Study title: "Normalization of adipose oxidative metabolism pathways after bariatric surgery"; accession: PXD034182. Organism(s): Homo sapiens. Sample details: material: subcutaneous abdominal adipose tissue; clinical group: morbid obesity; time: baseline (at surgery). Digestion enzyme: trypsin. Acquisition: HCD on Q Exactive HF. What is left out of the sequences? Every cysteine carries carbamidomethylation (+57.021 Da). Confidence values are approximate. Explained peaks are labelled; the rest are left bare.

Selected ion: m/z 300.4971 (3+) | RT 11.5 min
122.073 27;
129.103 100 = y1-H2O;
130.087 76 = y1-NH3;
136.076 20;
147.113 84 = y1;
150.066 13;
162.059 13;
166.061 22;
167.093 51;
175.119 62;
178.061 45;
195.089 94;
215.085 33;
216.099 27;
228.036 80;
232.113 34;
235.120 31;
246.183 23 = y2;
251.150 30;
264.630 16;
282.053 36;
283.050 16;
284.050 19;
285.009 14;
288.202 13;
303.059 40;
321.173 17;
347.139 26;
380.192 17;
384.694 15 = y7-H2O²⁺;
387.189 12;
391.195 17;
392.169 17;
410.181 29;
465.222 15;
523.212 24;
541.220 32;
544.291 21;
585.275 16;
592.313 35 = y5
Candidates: {"IGHTNMVK": "90%"}
Calculated monoisotopic mass: 898.4695 Da
Bonds covered: 3 of 7
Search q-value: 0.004
Measured neutral mass: 898.469 Da
Order not shown by the fragments: I1-H3, T4-M6